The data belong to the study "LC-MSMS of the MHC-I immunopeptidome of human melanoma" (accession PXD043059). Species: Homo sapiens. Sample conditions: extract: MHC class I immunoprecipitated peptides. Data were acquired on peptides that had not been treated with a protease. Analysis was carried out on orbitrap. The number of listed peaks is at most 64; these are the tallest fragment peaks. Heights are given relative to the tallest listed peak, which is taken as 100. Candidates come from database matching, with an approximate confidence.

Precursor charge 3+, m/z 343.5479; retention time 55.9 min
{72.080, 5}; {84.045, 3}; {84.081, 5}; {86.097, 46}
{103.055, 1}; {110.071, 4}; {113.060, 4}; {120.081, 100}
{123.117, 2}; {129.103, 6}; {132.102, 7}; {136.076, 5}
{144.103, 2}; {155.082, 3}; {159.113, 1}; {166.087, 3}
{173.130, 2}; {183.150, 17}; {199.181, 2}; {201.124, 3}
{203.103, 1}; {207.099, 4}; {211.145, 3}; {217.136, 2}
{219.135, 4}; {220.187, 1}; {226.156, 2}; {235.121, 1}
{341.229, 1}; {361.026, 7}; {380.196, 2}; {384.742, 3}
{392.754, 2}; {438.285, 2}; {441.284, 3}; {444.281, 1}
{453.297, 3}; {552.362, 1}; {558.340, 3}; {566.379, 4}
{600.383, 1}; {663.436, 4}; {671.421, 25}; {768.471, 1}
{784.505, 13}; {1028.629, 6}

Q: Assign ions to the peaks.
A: 84.081 immonium K-NH3 | 86.097 immonium L/I | 120.081 immonium F | 132.102 y1 | 183.150 internal-PL-CO | 201.124 y2-H2O | 211.145 internal-PL | 217.136 a2 | 219.135 y2 | 226.156 internal-PK | 341.229 internal-LAR | 392.754 y7(2+) | 438.285 internal-PLAR | 441.284 y8(2+) | 444.281 y4 | 453.297 internal-ARPK | 600.383 y5 | 671.421 y6 | 784.505 y7 | 1028.629 precursor

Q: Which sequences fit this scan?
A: FPLARPKSL (99%)

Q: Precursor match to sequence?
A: m/z (calc) = 343.5466; error = +3.9 ppm.

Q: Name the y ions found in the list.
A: y1, y2, y4, y5, y6, y7 and y8.